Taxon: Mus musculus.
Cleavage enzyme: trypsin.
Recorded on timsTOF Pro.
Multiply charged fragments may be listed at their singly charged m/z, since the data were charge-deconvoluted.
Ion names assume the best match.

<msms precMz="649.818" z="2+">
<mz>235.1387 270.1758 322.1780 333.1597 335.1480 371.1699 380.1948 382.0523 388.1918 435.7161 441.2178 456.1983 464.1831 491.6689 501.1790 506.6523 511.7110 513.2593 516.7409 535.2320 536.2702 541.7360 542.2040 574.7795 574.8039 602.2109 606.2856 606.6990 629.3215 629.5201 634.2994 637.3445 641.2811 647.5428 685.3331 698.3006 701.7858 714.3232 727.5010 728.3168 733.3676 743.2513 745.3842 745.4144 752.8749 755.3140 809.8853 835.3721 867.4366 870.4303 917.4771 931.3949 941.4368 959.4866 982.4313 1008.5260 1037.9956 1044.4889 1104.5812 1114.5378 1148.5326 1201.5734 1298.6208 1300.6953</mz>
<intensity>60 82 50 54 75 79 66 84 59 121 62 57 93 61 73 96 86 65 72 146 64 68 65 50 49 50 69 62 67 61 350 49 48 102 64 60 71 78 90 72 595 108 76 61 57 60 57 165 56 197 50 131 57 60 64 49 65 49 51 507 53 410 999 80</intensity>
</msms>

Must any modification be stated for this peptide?
The answer is yes: carbamidomethylation on C10.

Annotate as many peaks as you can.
[(335.1480, "y2 +C[Carbamidomethyl]R"), (464.1831, "y3 +E"), (535.2320, "y4 +A"), (634.2994, "y5 +V"), (733.3676, "y6 +V"), (870.4303, "y7 +H"), (435.7161, "y7++"), (1114.5378, "y9 +PF"), (1201.5734, "y10 +S")]

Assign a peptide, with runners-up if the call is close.
PSPFHVVAEC[Carbamidomethyl]R
Confidence: 99%
Runners-up: none close

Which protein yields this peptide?
Aspartyl aminopeptidase (Dnpep, Q9Z2W0), residues 27 to 37; it is shared, with other genes numbering 1.

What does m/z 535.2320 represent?
Ion y4 is the peak at m/z 535.2320: the last 4 residues (AECR), charge 1+.